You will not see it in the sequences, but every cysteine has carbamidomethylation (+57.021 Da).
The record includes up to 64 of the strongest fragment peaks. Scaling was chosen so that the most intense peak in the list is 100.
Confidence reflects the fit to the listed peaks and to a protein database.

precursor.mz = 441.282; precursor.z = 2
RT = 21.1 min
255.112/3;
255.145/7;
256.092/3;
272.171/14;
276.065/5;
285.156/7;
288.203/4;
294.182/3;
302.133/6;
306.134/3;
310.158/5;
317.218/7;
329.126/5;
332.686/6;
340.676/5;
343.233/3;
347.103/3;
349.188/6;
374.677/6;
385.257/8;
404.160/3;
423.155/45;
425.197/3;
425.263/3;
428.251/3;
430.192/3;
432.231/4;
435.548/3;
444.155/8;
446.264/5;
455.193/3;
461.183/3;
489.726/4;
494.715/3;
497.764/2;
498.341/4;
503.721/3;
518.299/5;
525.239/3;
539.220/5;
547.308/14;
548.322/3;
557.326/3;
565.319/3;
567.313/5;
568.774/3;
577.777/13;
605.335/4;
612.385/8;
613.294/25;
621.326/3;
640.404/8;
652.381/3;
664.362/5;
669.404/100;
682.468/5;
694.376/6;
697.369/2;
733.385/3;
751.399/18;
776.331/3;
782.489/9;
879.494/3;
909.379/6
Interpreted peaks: y2 at 272.171 | y3 at 385.257 | y4 at 498.341 | y5 at 612.385 | y6 at 669.404 | y7 at 782.489 | y2-NH3 at 255.145 | y6-NH3 at 652.381 | int. IGN at 285.156
Proposed peptide: VIGNLIPR
Match confidence: very high
PTMs: none | Elemental formula: C40H72N12O10 | Theoretical neutral mass: 880.5494 Da | Bonds covered: 6 of 7 | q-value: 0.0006 | Measured neutral mass: 880.549 Da | Residues whose order the peaks leave open: P7-R8

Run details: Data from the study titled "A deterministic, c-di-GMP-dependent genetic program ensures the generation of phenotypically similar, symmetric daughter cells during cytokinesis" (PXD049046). The sample is from Myxococcus xanthus. Sample details: material: cells; treatment: biotin 100 µM and cephalexin 35 µg/ml; time: 4 h; medium: 1% CTT liquid medium; extract: streptavidin enrichment of biotinylated proteins, on-bead tryptic digest. The proteins had been digested by trypsin. Fragmentation: HCD; instrument: Orbitrap Exploris 480.